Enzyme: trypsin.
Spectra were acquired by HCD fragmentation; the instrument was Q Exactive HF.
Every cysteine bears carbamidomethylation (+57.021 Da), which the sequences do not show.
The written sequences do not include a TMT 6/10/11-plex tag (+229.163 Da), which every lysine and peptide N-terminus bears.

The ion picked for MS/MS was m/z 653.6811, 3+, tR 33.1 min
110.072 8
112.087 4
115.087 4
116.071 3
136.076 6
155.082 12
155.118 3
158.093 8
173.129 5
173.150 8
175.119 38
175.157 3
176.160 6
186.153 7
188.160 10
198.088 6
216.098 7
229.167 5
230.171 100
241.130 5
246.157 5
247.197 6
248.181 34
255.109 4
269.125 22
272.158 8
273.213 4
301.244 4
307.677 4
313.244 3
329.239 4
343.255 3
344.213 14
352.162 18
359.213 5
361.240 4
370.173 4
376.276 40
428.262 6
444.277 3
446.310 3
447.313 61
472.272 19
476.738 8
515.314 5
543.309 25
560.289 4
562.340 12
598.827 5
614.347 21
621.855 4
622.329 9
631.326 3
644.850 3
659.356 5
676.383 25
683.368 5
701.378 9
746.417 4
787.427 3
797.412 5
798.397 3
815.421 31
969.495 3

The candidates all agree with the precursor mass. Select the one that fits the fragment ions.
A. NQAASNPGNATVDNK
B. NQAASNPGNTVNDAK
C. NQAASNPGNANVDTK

B (NQAASNPGNTVNDAK). Compare the matched b and y ions: 8 for A, 11 for B and 8 for C.

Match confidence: high
Explained peaks: {"intact tag": 230.171, "y2": 447.313, "y1": 376.276, "b6": 815.421, "y4": 676.383, "b3": 543.309, "int NPG": 269.125, "b4": 614.347, "b2": 472.272, "b1": 344.213, "y3": 562.340, "int PG": 155.082, "b5": 701.378, "int NT": 216.098, "int NT-H2O": 198.088, "a3": 515.314, "y4-NH3": 659.356, "b5-H2O": 683.368, "b6-H2O": 797.412, "int ASNP": 370.173, "b6-NH3": 798.397, "b8": 969.495, "a2": 444.277, "a6": 787.427}